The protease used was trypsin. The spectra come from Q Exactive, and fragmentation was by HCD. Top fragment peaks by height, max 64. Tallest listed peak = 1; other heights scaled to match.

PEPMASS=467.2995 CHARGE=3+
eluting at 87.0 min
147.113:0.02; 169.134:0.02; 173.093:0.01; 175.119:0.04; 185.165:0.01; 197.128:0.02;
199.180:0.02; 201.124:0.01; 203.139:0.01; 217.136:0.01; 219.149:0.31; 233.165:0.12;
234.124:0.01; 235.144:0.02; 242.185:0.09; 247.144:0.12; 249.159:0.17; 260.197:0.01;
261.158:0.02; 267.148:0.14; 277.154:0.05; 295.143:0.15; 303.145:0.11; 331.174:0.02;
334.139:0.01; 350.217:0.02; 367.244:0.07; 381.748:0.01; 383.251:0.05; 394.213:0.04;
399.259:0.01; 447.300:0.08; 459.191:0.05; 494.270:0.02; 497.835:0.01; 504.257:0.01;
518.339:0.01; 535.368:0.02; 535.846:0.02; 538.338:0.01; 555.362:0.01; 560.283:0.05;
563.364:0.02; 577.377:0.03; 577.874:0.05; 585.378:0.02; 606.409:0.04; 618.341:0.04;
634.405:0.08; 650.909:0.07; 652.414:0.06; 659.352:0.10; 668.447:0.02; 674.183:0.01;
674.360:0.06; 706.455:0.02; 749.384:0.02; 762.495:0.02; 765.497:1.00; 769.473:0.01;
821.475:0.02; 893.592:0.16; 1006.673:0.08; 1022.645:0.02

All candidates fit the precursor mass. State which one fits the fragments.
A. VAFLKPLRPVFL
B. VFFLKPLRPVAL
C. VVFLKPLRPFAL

Answer B: VFFLKPLRPVAL. Ion matches (b and y): 2 for A, 13 for B and 2 for C.

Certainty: 99%
Labelled peaks: 169.134 [int. PV-CO] | 197.128 [int. PV] | 203.139 [y2] | 219.149 [a2] | 233.165 [int. FL-CO] | 242.185 [int. LK] | 247.144 [b2] | 261.158 [int. FL] | 267.148 [int. FF-CO] | 295.143 [int. FF] | 367.244 [int. PLR] | 383.251 [y7²⁺] | 394.213 [b3] | 399.259 [y4] | 447.300 [y8²⁺] | 538.338 [y5-NH3] | 555.362 [y5] | 563.364 [int. PLRPV] | 577.377 [y10²⁺] | 634.405 [int. PLRPVA] | 650.909 [y11²⁺] | 668.447 [y6] | 765.497 [y7] | 893.592 [y8] | 1006.673 [y9]